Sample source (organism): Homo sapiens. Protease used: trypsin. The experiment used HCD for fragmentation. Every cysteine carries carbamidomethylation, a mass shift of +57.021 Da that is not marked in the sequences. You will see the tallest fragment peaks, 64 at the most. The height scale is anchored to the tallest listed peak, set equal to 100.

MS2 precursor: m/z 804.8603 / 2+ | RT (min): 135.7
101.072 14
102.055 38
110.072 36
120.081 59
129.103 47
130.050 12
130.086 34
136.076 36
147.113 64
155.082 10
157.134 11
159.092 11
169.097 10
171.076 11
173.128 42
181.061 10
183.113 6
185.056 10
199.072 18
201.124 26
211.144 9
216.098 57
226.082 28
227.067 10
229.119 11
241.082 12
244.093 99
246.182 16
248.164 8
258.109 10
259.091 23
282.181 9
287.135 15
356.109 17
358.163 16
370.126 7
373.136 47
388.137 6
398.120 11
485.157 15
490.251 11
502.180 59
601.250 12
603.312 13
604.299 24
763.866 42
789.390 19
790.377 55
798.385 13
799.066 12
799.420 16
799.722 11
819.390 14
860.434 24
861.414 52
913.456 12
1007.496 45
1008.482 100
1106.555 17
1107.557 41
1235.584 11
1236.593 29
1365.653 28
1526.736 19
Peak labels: 147.113 = y(1), 246.182 = y(2), 490.251 = y(4), 604.299 = y(5), 790.377 = y(6), 861.414 = y(7), 1008.482 = y(8), 1107.557 = y(9), 1236.593 = y(10), 1365.653 = y(11), 244.093 = b(2), 373.136 = b(3), 502.180 = b(4), 601.250 = b(5), 129.103 = y(1)-H2O, 130.086 = y(1)-NH3, 226.082 = b(2)-H2O, 227.067 = b(2)-NH3, 356.109 = b(3)-NH3, 485.157 = b(4)-NH3, 216.098 = a(2), 201.124 = int. EV-CO, 229.119 = int. EV, 241.082 = int. EE-H2O, 259.091 = int. EE, 358.163 = int. EEV, 370.126 = int. EEE-H2O, 388.137 = int. EEE, 102.055 = Imm-E, 120.081 = Imm-F, 159.092 = Imm-W
Suggested sequence: NEEEVFAWNN[Deamidated]EVK
Chance of being right: 90%
Lower-ranked matches: NEEEVFAWN[Deamidated]NEVK 5%
These differ only in where the modification sits.
Theoretical neutral mass: 1607.7104 Da
Precursor error: -2.7 ppm
Backbone bonds with an ion: 10 of 12
Source protein: Alpha-aminoadipic semialdehyde dehydrogenase (ALDH7A1, P49419)
Location: 440-452
Taxon: Homo sapiens
Stretches of unproven order: N1-E2, N10-E11